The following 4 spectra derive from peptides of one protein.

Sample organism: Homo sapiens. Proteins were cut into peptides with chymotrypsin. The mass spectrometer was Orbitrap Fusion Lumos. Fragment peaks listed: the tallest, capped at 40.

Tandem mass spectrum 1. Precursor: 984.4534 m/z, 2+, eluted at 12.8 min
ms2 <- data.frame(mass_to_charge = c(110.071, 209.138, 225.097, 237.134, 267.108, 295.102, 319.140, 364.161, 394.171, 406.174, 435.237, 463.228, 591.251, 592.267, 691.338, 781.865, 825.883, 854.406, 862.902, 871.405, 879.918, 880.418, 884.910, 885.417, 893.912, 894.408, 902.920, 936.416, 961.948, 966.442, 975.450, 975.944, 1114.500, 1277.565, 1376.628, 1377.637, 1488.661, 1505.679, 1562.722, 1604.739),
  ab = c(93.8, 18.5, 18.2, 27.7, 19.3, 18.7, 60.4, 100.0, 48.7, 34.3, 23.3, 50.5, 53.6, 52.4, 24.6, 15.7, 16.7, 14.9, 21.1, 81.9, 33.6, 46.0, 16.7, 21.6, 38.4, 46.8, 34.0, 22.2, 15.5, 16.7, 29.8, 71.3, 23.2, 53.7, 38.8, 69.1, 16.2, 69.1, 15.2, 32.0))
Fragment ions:
y2: 319.14
y3: 406.17
y5: 591.25
y9: 1114.50
y10: 1277.57
y11: 1376.63
y12: 1505.68
y13: 1604.74
y14²⁺: 871.41
b3: 364.16
b4: 463.23
b5: 592.27
b6: 691.34
b7: 854.41
b11: 1377.64
b13: 1562.72
b13²⁺: 781.87
b15²⁺: 893.91
y12-NH3: 1488.66
b15-H2O²⁺: 884.91
a4: 435.24
prec-H2O²⁺: 975.45
prec-NH3²⁺: 975.94
int. HV-CO: 209.14
int. SH: 225.10
int. HV: 237.13
int. EH: 267.11
imm(H): 110.07
b15-H2O²⁺ isotope: 885.42
b15²⁺ isotope: 894.41
Ranking:
#1 PEHVEVYERTHGQSHY (confidence 99%)

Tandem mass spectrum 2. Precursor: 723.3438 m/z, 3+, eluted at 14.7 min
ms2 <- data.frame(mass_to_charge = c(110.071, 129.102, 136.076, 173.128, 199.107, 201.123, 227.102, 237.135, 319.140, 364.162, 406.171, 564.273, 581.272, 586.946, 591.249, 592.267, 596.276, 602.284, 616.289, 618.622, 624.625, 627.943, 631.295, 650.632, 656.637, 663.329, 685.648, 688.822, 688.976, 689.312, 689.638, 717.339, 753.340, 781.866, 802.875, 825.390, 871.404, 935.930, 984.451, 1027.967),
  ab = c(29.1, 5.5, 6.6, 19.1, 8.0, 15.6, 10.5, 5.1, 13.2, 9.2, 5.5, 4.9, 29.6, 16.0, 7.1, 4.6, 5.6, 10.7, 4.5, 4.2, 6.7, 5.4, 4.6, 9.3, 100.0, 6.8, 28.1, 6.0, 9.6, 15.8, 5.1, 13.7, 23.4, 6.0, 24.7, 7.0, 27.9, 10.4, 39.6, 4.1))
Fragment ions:
y2: 319.14
y3: 406.17
y5: 591.25
y11²⁺: 688.82
y12²⁺: 753.34
y13²⁺: 802.88
y14²⁺: 871.40
y15²⁺: 935.93
y16²⁺: 984.45
y16³⁺: 656.64
y17²⁺: 1027.97
y17³⁺: 685.65
b2: 201.12
b5: 564.27
a2: 173.13
prec-H2O³⁺: 717.34
int. PE-CO: 199.11
int. PE: 227.10
int. HV: 237.14
int. PEH: 364.16
int. PEHVE: 592.27
imm(H): 110.07
imm(Y): 136.08
Ranking:
#1 LSPEHVEVYERTHGQSHY (confidence 99%)

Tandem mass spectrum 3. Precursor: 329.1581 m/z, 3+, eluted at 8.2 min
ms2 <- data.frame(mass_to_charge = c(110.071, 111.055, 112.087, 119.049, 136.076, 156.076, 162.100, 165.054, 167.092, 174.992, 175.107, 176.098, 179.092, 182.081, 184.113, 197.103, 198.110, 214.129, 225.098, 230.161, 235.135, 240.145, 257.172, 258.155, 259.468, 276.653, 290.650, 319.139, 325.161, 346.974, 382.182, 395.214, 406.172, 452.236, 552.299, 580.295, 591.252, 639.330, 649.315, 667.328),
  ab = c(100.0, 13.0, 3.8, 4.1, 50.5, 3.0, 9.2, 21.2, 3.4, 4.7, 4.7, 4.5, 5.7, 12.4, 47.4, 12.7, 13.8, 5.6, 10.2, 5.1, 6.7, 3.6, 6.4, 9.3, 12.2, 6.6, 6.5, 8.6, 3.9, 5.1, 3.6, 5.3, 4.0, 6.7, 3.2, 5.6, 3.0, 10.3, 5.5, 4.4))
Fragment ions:
y1: 182.08
y2: 319.14
y3: 406.17
y5: 591.25
b2: 258.16
b3: 395.21
b3²⁺: 198.11
b4: 452.24
b5: 580.30
b5²⁺: 290.65
b6: 667.33
b2-H2O: 240.15
b6-H2O: 649.32
b6-H2O²⁺: 325.16
a2: 230.16
a5: 552.30
a6: 639.33
int. SH-CO: 197.10
int. SH: 225.10
imm(H): 110.07
imm(R-NH3): 112.09
imm(Y): 136.08
Ranking:
#1 RTHGQSHY (confidence 99%)

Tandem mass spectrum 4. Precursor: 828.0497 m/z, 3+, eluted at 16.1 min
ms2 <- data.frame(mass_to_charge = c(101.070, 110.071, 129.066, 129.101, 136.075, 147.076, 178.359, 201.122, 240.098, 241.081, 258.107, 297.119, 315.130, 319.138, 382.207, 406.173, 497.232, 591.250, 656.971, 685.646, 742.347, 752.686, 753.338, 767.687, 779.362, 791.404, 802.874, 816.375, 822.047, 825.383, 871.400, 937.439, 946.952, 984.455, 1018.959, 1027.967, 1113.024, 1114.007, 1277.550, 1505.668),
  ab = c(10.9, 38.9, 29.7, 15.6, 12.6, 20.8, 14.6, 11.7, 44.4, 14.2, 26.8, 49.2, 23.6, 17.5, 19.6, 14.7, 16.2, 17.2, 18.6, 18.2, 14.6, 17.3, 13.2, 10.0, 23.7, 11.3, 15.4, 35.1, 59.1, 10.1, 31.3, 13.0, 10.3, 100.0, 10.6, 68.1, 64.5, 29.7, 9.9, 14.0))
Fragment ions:
y2: 319.14
y3: 406.17
y5: 591.25
y10: 1277.55
y12: 1505.67
y12²⁺: 753.34
y13²⁺: 802.87
y14²⁺: 871.40
y16²⁺: 984.46
y17²⁺: 1027.97
y19²⁺: 1113.02
y19³⁺: 742.35
b2: 258.11
b3: 315.13
y17-H2O²⁺: 1018.96
b2-H2O: 240.10
b2-NH3: 241.08
b3-H2O: 297.12
b5-H2O: 497.23
b16-H2O²⁺: 937.44
prec-H2O³⁺: 822.05
int. LS: 201.12
imm(Q): 101.07
imm(H): 110.07
imm(Y): 136.08
Ranking:
#1 EQGLSPEHVEVYERTHGQSHY (confidence 99%)

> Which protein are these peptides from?
Protamine-2 (PRM2, P04554).

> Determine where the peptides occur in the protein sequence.
EQGLSPEHVEVYERTHGQSHY (33-53), LSPEHVEVYERTHGQSHY (36-53), PEHVEVYERTHGQSHY (38-53), RTHGQSHY (46-53).

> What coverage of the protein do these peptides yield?
Covered: 21 of 102 residues = 21%.